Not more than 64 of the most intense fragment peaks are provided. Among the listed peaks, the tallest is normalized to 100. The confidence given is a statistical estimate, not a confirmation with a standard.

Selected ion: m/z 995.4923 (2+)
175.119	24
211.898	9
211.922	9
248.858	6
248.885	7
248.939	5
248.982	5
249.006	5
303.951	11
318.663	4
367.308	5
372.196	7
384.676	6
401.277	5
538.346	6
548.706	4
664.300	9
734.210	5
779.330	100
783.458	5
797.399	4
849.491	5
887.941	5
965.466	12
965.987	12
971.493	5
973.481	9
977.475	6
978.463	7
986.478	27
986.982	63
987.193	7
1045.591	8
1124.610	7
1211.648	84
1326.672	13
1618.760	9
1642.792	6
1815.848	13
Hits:
  AGSRYEDSNNLGTSHLLR	0.90
PTMs: none | Matched intensity: 69% | Bonds covered: 8 of 17 | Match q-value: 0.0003
Assigned peaks: y1+ at 175.12, b4+ at 372.20, y4+ at 538.35, b6+ at 664.30, b7+ at 779.33, y7+ at 783.46, y15++ at 887.94, prec-H2O++ at 986.48, prec-NH3++ at 986.98, y10+ at 1124.61, y11+ at 1211.65, y12+ at 1326.67, y14+ at 1618.76, b17+ at 1815.85

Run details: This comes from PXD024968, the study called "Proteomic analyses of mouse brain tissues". Organism of origin: Mus musculus. The protein sample was treated with trypsin for digestion. The mass spectrometer used was Q Exactive HF, with HCD as the fragmentation method.